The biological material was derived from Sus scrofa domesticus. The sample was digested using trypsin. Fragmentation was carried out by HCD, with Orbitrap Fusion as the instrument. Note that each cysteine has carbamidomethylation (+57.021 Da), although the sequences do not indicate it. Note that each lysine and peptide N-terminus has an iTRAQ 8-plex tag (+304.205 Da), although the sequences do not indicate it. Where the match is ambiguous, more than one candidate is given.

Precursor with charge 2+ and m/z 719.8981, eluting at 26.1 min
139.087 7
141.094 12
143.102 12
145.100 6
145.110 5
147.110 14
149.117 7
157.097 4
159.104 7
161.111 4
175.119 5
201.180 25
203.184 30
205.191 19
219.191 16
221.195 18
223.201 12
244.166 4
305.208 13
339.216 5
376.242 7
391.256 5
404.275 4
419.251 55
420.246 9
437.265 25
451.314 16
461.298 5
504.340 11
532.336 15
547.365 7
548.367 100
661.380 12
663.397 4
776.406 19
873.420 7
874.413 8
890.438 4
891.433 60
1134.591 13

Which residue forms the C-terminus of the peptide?
Lysine [K].

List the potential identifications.
NIEDDPK (near certain, 99%)

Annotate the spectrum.
a1 391.256, b1 419.251, y1 451.314, a2 504.340, b2 532.336, y2 548.367, b3 661.380, y3 663.397, b4 776.406, b5-H2O 873.420, b5-NH3 874.413, y5-NH3 890.438, b5 891.433

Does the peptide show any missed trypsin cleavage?
None were missed.

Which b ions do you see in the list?
b1, b2, b3, b4 and b5.